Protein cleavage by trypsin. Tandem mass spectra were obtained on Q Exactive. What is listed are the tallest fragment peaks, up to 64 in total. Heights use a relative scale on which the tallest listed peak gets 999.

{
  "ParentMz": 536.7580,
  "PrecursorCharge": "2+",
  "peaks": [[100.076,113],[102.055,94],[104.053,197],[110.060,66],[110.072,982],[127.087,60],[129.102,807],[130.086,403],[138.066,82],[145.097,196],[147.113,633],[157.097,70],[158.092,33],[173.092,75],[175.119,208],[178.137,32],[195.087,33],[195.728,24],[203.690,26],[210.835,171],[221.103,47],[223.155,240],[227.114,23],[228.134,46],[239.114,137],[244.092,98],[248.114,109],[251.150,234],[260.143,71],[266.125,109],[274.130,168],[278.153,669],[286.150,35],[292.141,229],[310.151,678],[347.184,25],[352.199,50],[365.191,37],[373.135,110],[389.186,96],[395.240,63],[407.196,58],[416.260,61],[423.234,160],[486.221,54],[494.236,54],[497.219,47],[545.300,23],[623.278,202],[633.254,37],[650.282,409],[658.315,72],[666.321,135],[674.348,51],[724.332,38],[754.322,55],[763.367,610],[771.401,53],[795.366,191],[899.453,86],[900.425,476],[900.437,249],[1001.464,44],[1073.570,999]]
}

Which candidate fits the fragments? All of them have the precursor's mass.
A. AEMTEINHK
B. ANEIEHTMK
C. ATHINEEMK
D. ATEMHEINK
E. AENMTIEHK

Candidate C: ATHINEEMK. Per candidate, the matched b and y ions number 2 for A, 4 for B, 12 for C, 4 for D and 2 for E.

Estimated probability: 0.99
Labelled peaks: 110.072 (H immonium), 129.102 (y1-H2O+), 310.151 (b3+), 278.153 (y2+), 147.113 (y1+), 763.367 (y6+), 900.425 (y7+), 650.282 (y5+), 130.086 (y1-NH3+), 223.155 (internal HI-CO), 251.150 (internal HI), 292.141 (b3-H2O+), 104.053 (M immonium), 145.097 (a2+), 795.366 (b7+), 423.234 (b4+), 239.114 (internal TH), 666.321 (b6+), 373.135 (internal NEE), 244.092 (internal NE), 389.186 (y3-H2O+), 102.055 (E immonium), 173.092 (b2+), 260.143 (y2-H2O+), 395.240 (a4+), 407.196 (y3+), 486.221 (internal INEE), 494.236 (internal HINE), 352.199 (internal THI), 221.103 (internal TH-H2O), 228.134 (internal IN), 1001.464 (y8+), 365.191 (internal HIN), 633.254 (y5-NH3+)